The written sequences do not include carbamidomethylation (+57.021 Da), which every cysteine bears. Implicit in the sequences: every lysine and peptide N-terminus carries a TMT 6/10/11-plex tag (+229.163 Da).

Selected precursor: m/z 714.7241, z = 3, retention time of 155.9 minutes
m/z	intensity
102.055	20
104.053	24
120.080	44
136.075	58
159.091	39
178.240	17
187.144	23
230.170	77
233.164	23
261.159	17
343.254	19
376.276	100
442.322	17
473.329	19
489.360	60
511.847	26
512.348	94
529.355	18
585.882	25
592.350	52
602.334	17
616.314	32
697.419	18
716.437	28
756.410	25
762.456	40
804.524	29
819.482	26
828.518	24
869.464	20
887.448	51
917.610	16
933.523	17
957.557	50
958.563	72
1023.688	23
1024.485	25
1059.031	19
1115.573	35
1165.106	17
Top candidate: IVSWLEMEYGLSEK - 99%
PTMs: only the fixed ones | Monoisotopic mass: 2141.1484 Da | Precursor error: +1.0 ppm | Share of listed intensity explained: 41% | Cleavages seen: 8 of 13 | Source protein: peptidylprolyl isomerase (FKBP5, A0ABI7ZQD1) | Residues: 294-307 | Observed mass: 2141.150 Da | Residues whose order the peaks leave open: W4-L5, M7-Y9, G10-L11, S12-E13
Matched peaks:
- 102.055: immonium E
- 104.053: immonium M
- 136.075: immonium Y
- 159.091: immonium W
- 230.170: cleaved tag
- 343.254: b1
- 376.276: y1
- 442.322: b2
- 529.355: b3
- 592.350: y3
- 697.419: b4-H2O
- 762.456: y5
- 828.518: b5
- 957.557: b6

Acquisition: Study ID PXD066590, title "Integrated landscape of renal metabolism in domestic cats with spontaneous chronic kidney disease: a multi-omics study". Species: Felis catus. Recorded for this sample: material: kidney medulla. The proteins were cleaved with trypsin. Analysis was carried out on Orbitrap Fusion Lumos.